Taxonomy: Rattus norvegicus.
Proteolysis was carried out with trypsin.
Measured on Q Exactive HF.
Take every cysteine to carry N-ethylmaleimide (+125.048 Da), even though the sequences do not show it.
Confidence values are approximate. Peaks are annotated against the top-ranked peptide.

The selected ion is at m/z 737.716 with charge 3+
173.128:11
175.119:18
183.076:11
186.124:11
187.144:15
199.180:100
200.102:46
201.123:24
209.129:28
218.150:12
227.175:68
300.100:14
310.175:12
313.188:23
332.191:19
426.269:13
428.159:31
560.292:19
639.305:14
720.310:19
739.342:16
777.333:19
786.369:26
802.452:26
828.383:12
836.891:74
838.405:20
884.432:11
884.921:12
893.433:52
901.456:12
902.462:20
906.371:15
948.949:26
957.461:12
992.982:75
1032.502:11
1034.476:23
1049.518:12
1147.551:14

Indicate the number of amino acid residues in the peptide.
Its length is 20 residues.

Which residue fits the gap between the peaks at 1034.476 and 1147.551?
Difference 113.075, in line with leucine or isoleucine (L/I) (residue mass 113.084).

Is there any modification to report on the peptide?
No, nothing to report.

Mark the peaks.
218.150 = y2, 332.191 = y3, 777.333 = y7, 906.371 = y8, 1034.476 = y9, 1147.551 = y10, 786.369 = y14++, 836.891 = y15++, 893.433 = y16++, 957.461 = y17++, 992.982 = y18++, 1049.518 = y19++, 227.175 = b2, 426.269 = b4, 201.123 = y2-NH3, 828.383 = y15-NH3++, 884.432 = y16-H2O++, 884.921 = y16-NH3++, 948.949 = y17-NH3++, 199.180 = a2, 200.102 = internal AQ, 313.188 = internal LAQ

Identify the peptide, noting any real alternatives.
ILAQITGTEHLKESENDNAK (99%)

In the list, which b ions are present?
b2 and b4.